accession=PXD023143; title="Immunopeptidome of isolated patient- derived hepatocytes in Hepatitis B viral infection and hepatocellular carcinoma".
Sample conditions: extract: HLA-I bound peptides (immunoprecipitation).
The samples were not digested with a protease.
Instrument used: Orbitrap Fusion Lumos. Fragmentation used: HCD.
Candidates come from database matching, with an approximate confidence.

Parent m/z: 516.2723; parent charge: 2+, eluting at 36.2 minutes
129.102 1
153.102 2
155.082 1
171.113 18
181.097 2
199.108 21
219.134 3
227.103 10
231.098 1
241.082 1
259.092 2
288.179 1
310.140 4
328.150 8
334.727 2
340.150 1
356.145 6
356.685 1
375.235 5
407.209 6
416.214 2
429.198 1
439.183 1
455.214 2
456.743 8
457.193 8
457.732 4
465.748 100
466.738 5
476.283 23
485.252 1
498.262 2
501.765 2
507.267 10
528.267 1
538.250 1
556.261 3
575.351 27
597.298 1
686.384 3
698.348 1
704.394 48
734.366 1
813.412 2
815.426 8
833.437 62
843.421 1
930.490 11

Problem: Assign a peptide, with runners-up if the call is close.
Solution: TPEEVTRTV
Estimated confidence: 0.99

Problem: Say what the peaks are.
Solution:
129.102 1 ?
153.102 2 ?
155.082 1 ?
171.113 18 a(2)+
181.097 2 b(2)-H2O+
199.108 21 b(2)+
219.134 3 y(2)+
227.103 10 PE internal
231.098 1 EE-CO internal
241.082 1 EE-H2O internal
259.092 2 EE internal
288.179 1 y(5)++
310.140 4 b(3)-H2O+
328.150 8 b(3)+
334.727 2 ?
340.150 1 ?
356.145 6 PEE internal
356.685 1 ?
375.235 5 y(3)+
407.209 6 b(7)++
416.214 2 ?
429.198 1 a(4)+
439.183 1 b(4)-H2O+
455.214 2 PEEV internal
456.743 8 y(8)-H2O++
457.193 8 b(4)+
457.732 4 b(8)++
465.748 100 y(8)++
466.738 5 ?
476.283 23 y(4)+
485.252 1 ?
498.262 2 ?
501.765 2 ?
507.267 10 precursor-H2O++
528.267 1 a(5)+
538.250 1 b(5)-H2O+
556.261 3 b(5)+
575.351 27 y(5)+
597.298 1 ?
686.384 3 y(6)-H2O+
698.348 1 ?
704.394 48 y(6)+
734.366 1 ?
813.412 2 b(7)+
815.426 8 y(7)-H2O+
833.437 62 y(7)+
843.421 1 ?
930.490 11 y(8)+

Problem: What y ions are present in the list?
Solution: y2, y3, y4, y5, y6, y7 and y8.

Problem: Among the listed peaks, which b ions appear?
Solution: b2, b3, b4, b5, b7 and b8.

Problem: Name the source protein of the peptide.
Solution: Arginase-1 (ARG1, P05089), residues 285 to 293.